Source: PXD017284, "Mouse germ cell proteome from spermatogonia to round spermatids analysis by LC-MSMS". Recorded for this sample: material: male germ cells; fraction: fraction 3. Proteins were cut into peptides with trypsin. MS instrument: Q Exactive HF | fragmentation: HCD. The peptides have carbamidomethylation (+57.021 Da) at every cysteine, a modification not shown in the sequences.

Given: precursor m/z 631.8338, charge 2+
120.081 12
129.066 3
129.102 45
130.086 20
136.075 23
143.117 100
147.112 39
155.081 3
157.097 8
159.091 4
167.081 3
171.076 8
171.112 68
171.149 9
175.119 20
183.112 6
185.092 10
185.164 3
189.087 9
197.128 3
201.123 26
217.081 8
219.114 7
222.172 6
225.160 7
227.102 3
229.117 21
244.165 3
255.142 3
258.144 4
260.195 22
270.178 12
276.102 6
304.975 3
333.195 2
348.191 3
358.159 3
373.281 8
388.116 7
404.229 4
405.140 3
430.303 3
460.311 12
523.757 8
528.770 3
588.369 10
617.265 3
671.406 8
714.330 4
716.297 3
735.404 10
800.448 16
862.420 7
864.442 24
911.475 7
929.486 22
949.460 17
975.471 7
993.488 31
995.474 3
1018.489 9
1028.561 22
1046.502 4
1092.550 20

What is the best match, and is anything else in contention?
AVVEEM(+15.99)QSLLK
How sure: 99%

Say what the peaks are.
y1	147.112
y2	260.195
y3	373.281
y4	460.311
y5	588.369
y6	735.404
y7	864.442
y8	993.488
y9	1092.550
b2	171.112
b3	270.178
y1-H2O	129.102
y1-NH3	130.086
y6-CH4SO	671.406
y7-CH4SO	800.448
y8-CH4SO	929.486
y8-H2O	975.471
y9-CH4SO	1028.561
a2	143.117
int(SL-H2O)	183.112
int(SL)	201.123
int(VE)	229.117
int(M(+15.99)Q)	276.102
int(VEE)	358.159
int(EM(+15.99)Q)	405.140

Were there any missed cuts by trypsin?
Missed cleavages: none.

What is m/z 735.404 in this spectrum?
Peak m/z 735.404 -> y6: the last 6 residues (MQSLLK), charge 1+.